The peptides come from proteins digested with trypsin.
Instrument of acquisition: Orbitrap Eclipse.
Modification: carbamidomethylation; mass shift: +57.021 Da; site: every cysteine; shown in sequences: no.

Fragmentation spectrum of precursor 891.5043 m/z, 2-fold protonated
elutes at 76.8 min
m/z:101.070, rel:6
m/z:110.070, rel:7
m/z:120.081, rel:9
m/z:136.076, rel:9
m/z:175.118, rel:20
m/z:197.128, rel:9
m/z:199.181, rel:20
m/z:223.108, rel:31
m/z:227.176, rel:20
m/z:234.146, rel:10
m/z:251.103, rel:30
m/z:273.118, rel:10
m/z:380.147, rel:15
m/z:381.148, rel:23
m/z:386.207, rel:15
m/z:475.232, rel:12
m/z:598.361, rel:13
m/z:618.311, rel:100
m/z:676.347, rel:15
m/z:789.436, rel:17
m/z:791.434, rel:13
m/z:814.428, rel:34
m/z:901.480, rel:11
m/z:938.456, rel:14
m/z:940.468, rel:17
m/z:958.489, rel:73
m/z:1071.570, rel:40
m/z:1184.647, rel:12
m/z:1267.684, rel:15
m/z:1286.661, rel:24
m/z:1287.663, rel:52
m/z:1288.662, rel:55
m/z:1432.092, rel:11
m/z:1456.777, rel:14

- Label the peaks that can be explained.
  234.146: y2, 618.311: y6, 814.428: y8, 901.480: y9, 958.489: y10, 1071.570: y11, 1184.647: y12, 1456.777: y15, 227.176: b2, 598.361: b6, 940.468: y10-H2O, 199.181: a2, 197.128: int. PV, 273.118: int. SGQ, 386.207: int. SGQL, 101.070: imm. Q

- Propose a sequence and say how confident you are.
  LLVSGQLIGSPVPAESSK
Estimated confidence: 99%